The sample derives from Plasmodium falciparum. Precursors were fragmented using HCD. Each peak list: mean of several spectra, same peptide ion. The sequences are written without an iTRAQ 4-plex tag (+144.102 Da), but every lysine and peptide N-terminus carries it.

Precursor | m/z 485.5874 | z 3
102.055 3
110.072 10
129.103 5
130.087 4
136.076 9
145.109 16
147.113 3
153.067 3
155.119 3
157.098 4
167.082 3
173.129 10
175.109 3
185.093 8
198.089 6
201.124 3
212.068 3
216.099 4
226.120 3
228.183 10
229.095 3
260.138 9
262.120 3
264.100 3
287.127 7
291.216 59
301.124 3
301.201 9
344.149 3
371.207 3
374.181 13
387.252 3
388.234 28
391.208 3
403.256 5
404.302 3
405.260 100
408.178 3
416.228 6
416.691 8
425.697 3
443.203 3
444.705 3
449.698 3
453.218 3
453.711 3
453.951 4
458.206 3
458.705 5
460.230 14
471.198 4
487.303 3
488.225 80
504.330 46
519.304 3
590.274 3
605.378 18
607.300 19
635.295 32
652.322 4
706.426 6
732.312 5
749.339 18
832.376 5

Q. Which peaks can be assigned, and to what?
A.
  291.216 y1+
  405.260 y2+
  504.330 y3+
  605.378 y4+
  706.426 y5+
  260.138 b1+
  374.181 b2+
  488.225 b3+
  635.295 b4+
  749.339 b5+
  387.252 y2-H2O+
  388.234 y2-NH3+
  487.303 y3-NH3+
  471.198 b3-NH3+
  732.312 b5-NH3+
  832.376 b6-H2O+
  460.230 a3+
  607.300 a4+
  173.129 int. TV-CO
  198.089 int. NT-H2O
  201.124 int. TV
  216.099 int. NT
  229.095 int. NN
  262.120 int. NF
  145.109 cleaved tag

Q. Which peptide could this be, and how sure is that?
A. {"DNNFNTTVNK": 0.99}

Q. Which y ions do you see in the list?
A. y1, y2, y3, y4 and y5.

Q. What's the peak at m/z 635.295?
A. m/z 635.295 = b4+; the first 4 residues (DNNF), charge 1+.

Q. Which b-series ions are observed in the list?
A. b1, b2, b3, b4 and b5.